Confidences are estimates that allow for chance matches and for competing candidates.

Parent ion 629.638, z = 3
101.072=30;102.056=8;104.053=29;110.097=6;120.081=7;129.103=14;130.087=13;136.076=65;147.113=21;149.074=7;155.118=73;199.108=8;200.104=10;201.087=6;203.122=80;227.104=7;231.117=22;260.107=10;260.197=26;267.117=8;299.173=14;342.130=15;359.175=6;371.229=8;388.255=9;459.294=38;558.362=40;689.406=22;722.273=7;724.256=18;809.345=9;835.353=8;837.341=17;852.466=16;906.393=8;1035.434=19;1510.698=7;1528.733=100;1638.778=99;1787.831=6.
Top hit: VMQPEDLAEYMVAQLK and a sodium ion in place of a proton (+21.982 Da), position not fixed by the fragments
Match probability: 90%
Other candidates: nothing close
Protein match: Uncharacterized oxidoreductase YoxD (yoxD, P14802) | Protein positions: 206-221
Peak identities: {"1528.733": "y(13)", "1638.778": "y(14)-H2O", "203.122": "a(2)", "136.076": "imm. Y", "558.362": "y(5)", "459.294": "y(4)", "101.072": "imm. Q", "104.053": "imm. M", "260.197": "y(2)", "689.406": "y(6)", "231.117": "b(2)", "147.113": "y(1)", "1035.434": "b(9)", "852.466": "y(7)", "129.103": "y(1)-H2O", "299.173": "int VAQ", "130.087": "y(1)-NH3", "260.107": "int MQ", "200.104": "int AQ", "388.255": "y(3)", "102.056": "imm. E", "906.393": "b(8)", "371.229": "y(3)-NH3", "199.108": "int PE-CO", "227.104": "int PE", "722.273": "b(6)", "1787.831": "y(15)", "201.087": "int AE", "359.175": "b(3)"}

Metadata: Sampled organism(s): Bacillus subtilis subsp. subtilis str. 168. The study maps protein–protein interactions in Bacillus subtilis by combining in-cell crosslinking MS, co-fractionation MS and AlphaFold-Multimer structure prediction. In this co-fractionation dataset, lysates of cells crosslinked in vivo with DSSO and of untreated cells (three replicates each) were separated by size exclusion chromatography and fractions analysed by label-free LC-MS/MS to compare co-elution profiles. Sample conditions: strain: 168. The peptides come from proteins digested with trypsin. Data were collected on Q Exactive.